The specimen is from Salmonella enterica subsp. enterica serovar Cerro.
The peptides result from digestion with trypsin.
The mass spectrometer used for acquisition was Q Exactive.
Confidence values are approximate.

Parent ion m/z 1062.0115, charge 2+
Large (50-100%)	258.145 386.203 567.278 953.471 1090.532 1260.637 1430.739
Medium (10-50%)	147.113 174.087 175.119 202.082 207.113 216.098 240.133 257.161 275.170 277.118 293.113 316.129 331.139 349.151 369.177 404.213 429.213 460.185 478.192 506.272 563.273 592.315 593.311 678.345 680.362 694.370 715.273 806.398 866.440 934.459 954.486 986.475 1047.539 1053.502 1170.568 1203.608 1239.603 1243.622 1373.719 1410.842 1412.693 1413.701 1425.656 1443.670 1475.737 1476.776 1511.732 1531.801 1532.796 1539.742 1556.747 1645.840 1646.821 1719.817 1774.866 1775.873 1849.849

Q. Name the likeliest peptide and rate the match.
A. NSFENTGIGIHSWIYEQK (confidence 99%)

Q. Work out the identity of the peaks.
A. 147.113: y1 | 275.170: y2 | 404.213: y3 | 567.278: y4 | 680.362: y5 | 866.440: y6 | 953.471: y7 | 1090.532: y8 | 1203.608: y9 | 1260.637: y10 | 1373.719: y11 | 1430.739: y12 | 1531.801: y13 | 1645.840: y14 | 1774.866: y15 | 202.082: b2 | 349.151: b3 | 478.192: b4 | 1170.568: b11 | 1443.670: b13 | 1556.747: b14 | 1719.817: b15 | 257.161: y2-H2O | 258.145: y2-NH3 | 386.203: y3-H2O | 593.311: y9-H2O++ | 1243.622: y10-NH3 | 1413.701: y12-NH3 | 331.139: b3-H2O | 460.185: b4-H2O | 1425.656: b13-H2O | 174.087: a2 | 1053.502: precursor-NH3++ | 216.098: NT internal | 277.118: FE internal | 293.113: YE internal | 1532.796: y13 iso1 | 1775.873: y15 iso1

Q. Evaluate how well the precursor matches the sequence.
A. The calculated m/z is 1062.0133, so the error is -1.7 ppm.

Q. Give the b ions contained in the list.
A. b2, b3, b4, b11, b13, b14 and b15.

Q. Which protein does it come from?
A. DUF262 domain-containing protein (APX06_22820, A0A5Z5MSH9), residues 554 to 571; the same sequence is also encoded elsewhere (other genes: 2).

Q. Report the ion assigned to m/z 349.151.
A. mz=349.151; ion=b3; description=the first 3 residues (NSF), charge 1+